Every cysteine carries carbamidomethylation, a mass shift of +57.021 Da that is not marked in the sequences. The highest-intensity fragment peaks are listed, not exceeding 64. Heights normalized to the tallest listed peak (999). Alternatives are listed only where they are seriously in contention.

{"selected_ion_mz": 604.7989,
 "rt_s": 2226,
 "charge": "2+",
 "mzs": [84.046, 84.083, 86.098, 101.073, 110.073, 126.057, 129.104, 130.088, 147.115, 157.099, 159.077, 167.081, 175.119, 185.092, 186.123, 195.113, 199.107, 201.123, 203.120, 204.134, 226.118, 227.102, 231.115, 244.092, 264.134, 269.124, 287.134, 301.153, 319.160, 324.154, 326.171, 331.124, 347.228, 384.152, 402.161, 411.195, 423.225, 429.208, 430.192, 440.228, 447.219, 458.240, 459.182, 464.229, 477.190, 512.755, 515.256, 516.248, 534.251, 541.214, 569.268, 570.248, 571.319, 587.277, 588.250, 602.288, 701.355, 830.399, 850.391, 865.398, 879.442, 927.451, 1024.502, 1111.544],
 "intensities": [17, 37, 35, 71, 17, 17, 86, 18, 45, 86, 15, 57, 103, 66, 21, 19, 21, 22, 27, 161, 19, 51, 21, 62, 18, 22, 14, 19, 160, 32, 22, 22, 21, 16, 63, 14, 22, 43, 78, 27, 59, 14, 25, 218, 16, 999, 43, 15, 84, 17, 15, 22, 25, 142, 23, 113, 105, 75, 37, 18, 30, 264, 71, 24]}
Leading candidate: PSPPEVSGPADR 0.99
PTMs: none
Precursor mass error: -0.1 ppm
Precursor neutral mass: 1207.583 Da
Residues the ladder does not order: P9-D11
Interpreted peaks: 157.099 is a2, 167.081 is b2-H2O, 175.119 is y1, 185.092 is b2, 195.113 is internal PP, 199.107 is internal PE-CO, 226.118 is internal GPA, 227.102 is internal PE, 264.134 is b3-H2O, 324.154 is internal PPE, 326.171 is internal PEV, 423.225 is internal PPEV, 440.228 is y4-H2O, 458.240 is y4, 464.229 is y9^2, 512.755 is y10^2, 515.256 is y5, 602.288 is y6, 701.355 is y7, 830.399 is y8, 927.451 is y9, 1024.502 is y10, 1111.544 is y11

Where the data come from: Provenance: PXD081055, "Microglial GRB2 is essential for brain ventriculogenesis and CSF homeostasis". The biological source of the sample is Mus musculus. The sample: material: whole brain; genotype: microglia-specific Grb2 knockout (Cx3cr1-Cre Grb2 fl/fl); health: hydrocephalus. The peptides result from digestion with trypsin. Note that the data were acquired on Q Exactive Plus with HCD fragmentation.